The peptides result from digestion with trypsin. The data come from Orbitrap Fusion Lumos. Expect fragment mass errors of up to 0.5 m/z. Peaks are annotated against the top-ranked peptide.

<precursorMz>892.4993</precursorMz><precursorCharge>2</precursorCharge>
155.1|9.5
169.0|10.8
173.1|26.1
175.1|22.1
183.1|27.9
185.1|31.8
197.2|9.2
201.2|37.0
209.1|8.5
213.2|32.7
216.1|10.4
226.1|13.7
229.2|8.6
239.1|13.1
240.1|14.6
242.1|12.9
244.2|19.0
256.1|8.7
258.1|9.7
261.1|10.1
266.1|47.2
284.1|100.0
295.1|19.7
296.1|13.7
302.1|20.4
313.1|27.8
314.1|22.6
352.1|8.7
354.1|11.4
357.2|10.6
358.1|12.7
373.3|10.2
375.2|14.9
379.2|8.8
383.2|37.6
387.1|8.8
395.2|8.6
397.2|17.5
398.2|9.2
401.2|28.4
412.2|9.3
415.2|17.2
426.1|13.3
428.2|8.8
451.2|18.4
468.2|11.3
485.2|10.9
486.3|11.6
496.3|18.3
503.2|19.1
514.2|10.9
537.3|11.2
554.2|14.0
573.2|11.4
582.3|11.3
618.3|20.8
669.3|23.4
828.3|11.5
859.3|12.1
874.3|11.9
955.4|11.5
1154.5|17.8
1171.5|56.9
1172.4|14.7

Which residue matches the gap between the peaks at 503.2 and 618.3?
Measured gap 115.1 versus residue mass 115.0: a match to aspartate (D).

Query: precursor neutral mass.
Neutral mass: 1782.984 Da; formula: (m/z − 1.00728) × 2.

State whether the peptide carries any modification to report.
None to report.

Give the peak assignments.
173.1 is a2; 183.1 is b2-H2O; 201.2 is b2; 261.1 is y2; 284.1 is b3-H2O; 302.1 is b3; 357.2 is y3-H2O; 358.1 is y3-NH3; 373.3 is a4; 375.2 is y3; 383.2 is b4-H2O; 401.2 is b4; 485.2 is y4-H2O; 486.3 is a5 or y4-NH3; 496.3 is b5-H2O; 503.2 is y4; 514.2 is b5; 618.3 is y5; 859.3 is y7; 1154.5 is y10-NH3; 1171.5 is y10; 1172.4 is y10 iso1

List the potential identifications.
VTTVLVPSQLQDKNNK, 0.99

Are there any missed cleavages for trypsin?
1 in total, after K13.

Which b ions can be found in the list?
b2, b3, b4 and b5.